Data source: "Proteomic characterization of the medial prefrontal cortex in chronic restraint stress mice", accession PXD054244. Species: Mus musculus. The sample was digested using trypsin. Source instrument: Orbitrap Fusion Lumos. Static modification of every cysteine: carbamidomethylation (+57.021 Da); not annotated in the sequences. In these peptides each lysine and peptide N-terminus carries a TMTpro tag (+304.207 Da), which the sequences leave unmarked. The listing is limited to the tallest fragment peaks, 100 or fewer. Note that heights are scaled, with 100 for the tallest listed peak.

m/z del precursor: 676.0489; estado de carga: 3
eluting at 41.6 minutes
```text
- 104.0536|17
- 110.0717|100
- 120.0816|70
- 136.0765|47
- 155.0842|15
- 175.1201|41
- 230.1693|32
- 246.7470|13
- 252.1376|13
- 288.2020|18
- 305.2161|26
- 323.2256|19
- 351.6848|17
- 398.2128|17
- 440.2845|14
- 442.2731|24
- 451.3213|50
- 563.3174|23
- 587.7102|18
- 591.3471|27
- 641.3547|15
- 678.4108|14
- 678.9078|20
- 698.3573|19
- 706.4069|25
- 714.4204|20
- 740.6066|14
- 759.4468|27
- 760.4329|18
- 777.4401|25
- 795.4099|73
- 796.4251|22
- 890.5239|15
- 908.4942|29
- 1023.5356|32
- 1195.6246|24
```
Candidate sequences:
* GNSLTLIDLPGHESLR 99%
PTMs: only the fixed ones
Formula: C82[13C]7H149N23[15N]2O28
Monoisotopic mass: 2025.1179 Da
Precursor mass error: +3.4 ppm
Matched intensity: 42%
Species: Mus musculus
Matched peaks:
  175.1201 y1
  288.2020 y2
  698.3573 y6
  795.4099 y7
  398.2128 y7²⁺
  908.4942 y8
  1023.5356 y9
  563.3174 b3
  777.4401 b5
  890.5239 b6
  110.0717 imm H
  305.2161 tag ion